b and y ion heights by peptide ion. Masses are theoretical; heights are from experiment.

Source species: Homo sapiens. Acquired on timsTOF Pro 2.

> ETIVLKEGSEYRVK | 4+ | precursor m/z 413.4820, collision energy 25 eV
<pre>
mz:548.293 int:1.00 y9^2
mz:654.370 int:0.82 y11^2
mz:694.388 int:0.90 y5
mz:703.370 int:0.62 b12^2
mz:781.420 int:0.42 y6
mz:838.442 int:0.72 y7
mz:967.484 int:0.45 y8
mz:1095.579 int:0.43 y9
</pre>

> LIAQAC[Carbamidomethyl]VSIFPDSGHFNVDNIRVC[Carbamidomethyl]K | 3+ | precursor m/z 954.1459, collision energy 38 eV
<pre>
mz:497.308 int:0.63 b5
mz:562.313 int:0.56 y4
mz:756.407 int:0.69 b7
mz:843.439 int:0.52 b8
mz:879.423 int:0.87 y15^2
mz:952.957 int:0.45 y16^2
mz:956.523 int:0.58 b9
mz:1009.499 int:0.76 y17^2
mz:1053.015 int:0.88 y18^2
mz:1102.549 int:0.92 y19^2
mz:1117.578 int:0.36 y9
mz:1182.565 int:0.82 y20^2
mz:1282.113 int:0.58 y22^2
mz:1317.631 int:1.00 y23^2
</pre>

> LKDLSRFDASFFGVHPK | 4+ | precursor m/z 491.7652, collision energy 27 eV
<pre>
mz:357.213 int:0.62 b3
mz:357.219 int:0.47 b6^2
mz:381.224 int:0.55 y3
mz:459.745 int:0.72 y8^2
mz:470.297 int:0.46 b4
mz:523.785 int:0.78 b9^2
mz:537.314 int:0.67 y5
mz:567.301 int:1.00 b10^2
mz:640.835 int:0.11 b11^2
mz:684.383 int:0.33 y6
mz:747.878 int:0.72 y13^2
mz:804.420 int:0.44 y14^2
mz:831.451 int:0.29 y7
mz:861.934 int:0.59 y15^2
mz:918.483 int:0.51 y8
mz:975.526 int:0.35 b8
mz:1046.563 int:0.52 b9
</pre>

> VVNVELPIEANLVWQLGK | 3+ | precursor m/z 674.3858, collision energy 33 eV
<pre>
mz:199.144 int:0.14 b2
mz:204.134 int:0.16 y2
mz:313.187 int:0.45 b3
mz:316.182 int:0.12 y5^2
mz:317.218 int:0.32 y3
mz:412.255 int:0.17 b4
mz:422.258 int:0.12 y7^2
mz:445.277 int:0.27 y4
mz:479.279 int:0.21 y8^2
mz:514.798 int:0.22 y9^2
mz:541.298 int:0.44 b5
mz:631.356 int:1.00 y5
mz:654.382 int:0.93 b6
mz:684.388 int:0.55 y12^2
mz:730.425 int:0.71 y6
mz:740.930 int:0.13 y13^2
mz:751.435 int:0.26 b7
mz:843.509 int:0.25 y7
mz:864.519 int:0.28 b8
mz:957.552 int:0.27 y8
mz:993.562 int:0.12 b9
mz:1028.589 int:0.28 y9
mz:1064.599 int:0.10 b10
mz:1157.631 int:0.13 y10
mz:1178.642 int:0.06 b11
mz:1270.715 int:0.10 y11
mz:1291.726 int:0.13 b12
mz:1367.768 int:0.18 y12
mz:1390.794 int:0.03 b13
</pre>

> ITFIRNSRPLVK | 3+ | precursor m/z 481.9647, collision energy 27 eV
<pre>
mz:246.181 int:0.24 y2
mz:306.713 int:0.09 y5^2
mz:359.265 int:0.11 y3
mz:456.318 int:0.14 y4
mz:494.788 int:0.24 b8^2
mz:541.843 int:0.16 y9^2
mz:543.314 int:0.18 b9^2
mz:599.856 int:0.11 b10^2
mz:612.419 int:0.14 y5
mz:615.378 int:0.93 y10^2
mz:649.391 int:0.47 b11^2
mz:665.901 int:1.00 y11^2
mz:813.494 int:0.08 y7
mz:832.468 int:0.04 b7
mz:988.569 int:0.18 b8
</pre>

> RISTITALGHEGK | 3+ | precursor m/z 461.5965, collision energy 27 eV
<pre>
mz:235.622 int:1.00 y4^2
mz:333.177 int:0.72 y3
mz:458.272 int:0.49 b4
mz:463.259 int:0.69 y9^2
mz:527.257 int:0.28 y5
mz:571.356 int:0.52 b5
mz:618.838 int:0.52 b12^2
mz:640.341 int:0.55 y6
mz:672.404 int:0.50 b6
mz:711.378 int:0.36 y7
mz:743.441 int:0.70 b7
mz:812.426 int:0.41 y8
mz:856.525 int:0.62 b8
</pre>